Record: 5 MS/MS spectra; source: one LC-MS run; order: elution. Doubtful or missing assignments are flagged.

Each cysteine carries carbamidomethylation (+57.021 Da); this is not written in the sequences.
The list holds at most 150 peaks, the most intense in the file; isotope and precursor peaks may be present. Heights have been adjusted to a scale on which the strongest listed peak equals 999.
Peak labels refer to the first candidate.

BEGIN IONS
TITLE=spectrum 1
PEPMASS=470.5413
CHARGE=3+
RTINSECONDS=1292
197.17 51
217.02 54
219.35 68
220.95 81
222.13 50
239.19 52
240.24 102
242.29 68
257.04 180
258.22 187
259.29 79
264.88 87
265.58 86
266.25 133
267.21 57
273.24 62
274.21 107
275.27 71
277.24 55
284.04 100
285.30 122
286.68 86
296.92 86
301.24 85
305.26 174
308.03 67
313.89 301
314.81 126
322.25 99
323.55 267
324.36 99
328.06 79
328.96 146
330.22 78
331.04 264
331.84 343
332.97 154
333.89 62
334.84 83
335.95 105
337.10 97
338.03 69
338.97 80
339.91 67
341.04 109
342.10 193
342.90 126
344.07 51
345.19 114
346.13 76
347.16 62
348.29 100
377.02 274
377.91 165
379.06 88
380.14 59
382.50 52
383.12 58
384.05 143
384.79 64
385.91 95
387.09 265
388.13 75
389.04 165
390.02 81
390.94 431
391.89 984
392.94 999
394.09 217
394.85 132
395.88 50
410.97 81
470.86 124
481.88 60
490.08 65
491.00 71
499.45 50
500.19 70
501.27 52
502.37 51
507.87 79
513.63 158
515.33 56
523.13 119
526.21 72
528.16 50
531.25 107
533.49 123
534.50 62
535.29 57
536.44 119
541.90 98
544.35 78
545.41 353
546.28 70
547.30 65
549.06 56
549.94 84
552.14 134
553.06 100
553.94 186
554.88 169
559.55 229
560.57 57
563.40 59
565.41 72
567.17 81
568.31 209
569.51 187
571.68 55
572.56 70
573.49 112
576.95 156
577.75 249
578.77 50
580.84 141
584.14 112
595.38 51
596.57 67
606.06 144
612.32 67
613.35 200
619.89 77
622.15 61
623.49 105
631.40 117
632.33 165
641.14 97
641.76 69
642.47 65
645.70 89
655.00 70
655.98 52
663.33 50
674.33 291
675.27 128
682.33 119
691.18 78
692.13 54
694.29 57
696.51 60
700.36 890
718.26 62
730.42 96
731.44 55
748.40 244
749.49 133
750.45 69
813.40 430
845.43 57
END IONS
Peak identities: no assignments
Proposed sequence: no confident match

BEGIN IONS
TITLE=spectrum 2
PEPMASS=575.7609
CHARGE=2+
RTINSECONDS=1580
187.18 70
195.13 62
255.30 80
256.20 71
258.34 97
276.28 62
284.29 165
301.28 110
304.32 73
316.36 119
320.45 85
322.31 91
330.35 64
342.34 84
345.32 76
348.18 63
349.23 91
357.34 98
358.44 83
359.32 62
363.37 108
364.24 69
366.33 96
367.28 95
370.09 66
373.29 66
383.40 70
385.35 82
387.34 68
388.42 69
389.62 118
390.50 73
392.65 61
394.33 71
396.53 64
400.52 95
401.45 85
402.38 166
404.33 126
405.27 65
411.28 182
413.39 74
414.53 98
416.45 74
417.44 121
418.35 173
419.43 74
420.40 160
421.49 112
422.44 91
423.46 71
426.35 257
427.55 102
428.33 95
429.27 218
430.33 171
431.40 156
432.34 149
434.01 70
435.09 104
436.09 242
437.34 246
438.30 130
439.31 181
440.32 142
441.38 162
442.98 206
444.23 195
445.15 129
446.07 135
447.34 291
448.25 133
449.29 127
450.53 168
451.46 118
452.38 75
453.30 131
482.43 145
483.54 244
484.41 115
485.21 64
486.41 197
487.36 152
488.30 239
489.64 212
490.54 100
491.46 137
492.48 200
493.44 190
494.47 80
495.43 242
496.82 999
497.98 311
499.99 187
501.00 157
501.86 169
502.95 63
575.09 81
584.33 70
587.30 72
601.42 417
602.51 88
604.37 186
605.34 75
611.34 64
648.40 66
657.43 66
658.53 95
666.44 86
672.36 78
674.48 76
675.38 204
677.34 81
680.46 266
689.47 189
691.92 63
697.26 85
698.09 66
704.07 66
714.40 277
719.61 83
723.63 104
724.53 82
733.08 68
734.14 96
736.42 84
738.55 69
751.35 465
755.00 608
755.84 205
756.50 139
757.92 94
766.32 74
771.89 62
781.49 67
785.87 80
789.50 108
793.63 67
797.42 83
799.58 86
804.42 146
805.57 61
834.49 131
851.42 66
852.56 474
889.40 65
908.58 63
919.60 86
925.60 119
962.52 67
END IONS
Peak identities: no assignments
Proposed sequence: unknown

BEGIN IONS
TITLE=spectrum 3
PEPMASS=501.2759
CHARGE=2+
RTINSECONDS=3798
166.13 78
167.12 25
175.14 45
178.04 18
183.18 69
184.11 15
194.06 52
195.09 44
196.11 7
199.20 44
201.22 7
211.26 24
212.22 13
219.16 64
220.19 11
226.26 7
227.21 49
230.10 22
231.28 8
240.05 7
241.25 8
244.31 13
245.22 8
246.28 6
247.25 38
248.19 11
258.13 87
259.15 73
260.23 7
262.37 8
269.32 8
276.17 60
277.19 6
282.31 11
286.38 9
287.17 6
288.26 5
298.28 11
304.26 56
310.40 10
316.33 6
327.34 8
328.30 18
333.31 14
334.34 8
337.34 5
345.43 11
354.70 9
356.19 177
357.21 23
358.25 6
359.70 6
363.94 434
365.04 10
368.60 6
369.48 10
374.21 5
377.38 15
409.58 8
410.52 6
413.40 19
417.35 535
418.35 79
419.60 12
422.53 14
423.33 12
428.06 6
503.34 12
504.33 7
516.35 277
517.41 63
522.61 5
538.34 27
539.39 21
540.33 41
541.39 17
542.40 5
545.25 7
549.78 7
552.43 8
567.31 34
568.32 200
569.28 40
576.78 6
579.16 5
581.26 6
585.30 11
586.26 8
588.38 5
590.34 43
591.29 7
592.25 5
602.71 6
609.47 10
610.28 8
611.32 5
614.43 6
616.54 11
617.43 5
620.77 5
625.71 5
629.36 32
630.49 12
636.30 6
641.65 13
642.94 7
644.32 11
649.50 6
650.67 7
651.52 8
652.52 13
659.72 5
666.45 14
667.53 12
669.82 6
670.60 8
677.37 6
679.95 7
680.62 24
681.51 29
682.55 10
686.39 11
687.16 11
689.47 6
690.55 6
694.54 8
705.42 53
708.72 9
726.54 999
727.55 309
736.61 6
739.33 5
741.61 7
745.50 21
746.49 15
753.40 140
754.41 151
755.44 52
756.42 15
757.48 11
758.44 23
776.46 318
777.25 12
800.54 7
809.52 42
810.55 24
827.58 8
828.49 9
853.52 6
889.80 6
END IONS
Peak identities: 175.14 is y1 +R | 304.26 is y2 +E | 417.35 is y3 +L | 516.35 is y4 +V | 726.54 is y6 +PL | 363.94 is y6 2+ | 276.17 is b2 +QM[Oxidation] | 258.13 is b2-H2O | 356.19 is b3-NH3 | 567.31 is b5-H2O | 568.32 is b5-NH3 | 681.51 is b6-NH3 | 809.52 is b7-H2O | 357.21 is b3-NH3 isotope | 418.35 is y3 isotope | 517.41 is y4 isotope | 569.28 is b5-NH3 isotope | 682.55 is b6-NH3 isotope | 727.55 is y6 isotope
Proposed sequence: QM[Oxidation]PLVLER - probable
Formula: C43H76N12O13S
Calculated monoisotopic mass: 1000.5376 Da
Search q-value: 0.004

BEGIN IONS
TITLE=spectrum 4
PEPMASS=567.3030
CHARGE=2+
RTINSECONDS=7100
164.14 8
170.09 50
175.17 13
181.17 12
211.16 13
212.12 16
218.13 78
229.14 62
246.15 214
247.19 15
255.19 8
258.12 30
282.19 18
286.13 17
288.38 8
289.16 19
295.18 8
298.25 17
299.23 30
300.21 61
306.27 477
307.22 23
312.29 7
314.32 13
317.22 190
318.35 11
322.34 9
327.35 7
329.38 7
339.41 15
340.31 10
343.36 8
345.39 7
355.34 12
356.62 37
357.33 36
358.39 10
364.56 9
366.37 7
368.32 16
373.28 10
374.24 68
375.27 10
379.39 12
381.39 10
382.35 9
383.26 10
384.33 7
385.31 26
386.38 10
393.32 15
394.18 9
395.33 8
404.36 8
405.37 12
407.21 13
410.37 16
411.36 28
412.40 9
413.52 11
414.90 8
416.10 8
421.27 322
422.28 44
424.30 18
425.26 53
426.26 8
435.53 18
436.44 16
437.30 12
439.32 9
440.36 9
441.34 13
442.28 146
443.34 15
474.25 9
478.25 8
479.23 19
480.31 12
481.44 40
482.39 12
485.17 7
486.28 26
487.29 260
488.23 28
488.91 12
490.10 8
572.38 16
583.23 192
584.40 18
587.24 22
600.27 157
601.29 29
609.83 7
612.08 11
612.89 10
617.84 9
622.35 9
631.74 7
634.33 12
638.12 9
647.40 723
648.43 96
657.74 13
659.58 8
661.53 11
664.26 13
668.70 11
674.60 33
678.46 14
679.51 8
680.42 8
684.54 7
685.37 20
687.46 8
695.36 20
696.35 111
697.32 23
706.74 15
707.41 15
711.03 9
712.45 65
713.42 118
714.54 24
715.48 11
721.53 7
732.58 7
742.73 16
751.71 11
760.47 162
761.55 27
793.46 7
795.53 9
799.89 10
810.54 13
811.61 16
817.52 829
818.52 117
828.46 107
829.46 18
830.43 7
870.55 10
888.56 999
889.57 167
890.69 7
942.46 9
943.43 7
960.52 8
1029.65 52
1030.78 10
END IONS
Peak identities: no assignments
Proposed sequence: no confident match

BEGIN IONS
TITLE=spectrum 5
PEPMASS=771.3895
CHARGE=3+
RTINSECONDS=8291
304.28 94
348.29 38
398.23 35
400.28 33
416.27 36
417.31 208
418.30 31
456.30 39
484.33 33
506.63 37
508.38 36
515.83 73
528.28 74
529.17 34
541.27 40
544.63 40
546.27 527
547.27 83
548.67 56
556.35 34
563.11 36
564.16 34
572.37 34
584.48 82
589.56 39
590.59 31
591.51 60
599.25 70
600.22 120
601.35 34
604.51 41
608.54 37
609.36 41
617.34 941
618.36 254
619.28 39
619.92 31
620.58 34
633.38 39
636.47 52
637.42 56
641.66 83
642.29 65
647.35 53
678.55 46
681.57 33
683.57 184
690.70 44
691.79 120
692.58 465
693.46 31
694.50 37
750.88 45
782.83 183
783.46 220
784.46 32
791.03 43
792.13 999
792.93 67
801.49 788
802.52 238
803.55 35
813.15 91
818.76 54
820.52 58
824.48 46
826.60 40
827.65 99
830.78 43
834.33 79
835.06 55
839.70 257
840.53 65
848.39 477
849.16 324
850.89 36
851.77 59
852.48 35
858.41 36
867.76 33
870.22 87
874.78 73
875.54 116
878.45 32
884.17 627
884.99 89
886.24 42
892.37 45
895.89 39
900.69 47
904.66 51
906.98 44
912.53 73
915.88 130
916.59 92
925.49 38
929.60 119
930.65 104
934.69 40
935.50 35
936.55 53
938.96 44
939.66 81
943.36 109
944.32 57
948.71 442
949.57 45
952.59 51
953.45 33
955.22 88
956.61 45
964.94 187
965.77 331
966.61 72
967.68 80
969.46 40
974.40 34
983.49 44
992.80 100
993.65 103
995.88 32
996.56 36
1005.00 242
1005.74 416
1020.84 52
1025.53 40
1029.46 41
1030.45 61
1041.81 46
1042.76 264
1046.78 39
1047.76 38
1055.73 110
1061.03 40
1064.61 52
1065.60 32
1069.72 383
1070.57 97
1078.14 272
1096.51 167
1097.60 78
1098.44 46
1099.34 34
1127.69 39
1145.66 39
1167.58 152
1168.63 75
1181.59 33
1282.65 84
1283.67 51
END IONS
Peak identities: no assignments
Proposed sequence: unidentified

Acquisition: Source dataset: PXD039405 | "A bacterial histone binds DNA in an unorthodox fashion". Sample details: organism: Bdellovibrio bacteriovorus; material: cells; extract: sucrose gradient top fraction (soluble cytosolic proteins); method: LTQ Orbitrap Velos, CID, 120 min stepped gradient. Protease for the digest: trypsin. Fragmented using CID. Fragment masses are of low resolution, good to about 0.5 m/z.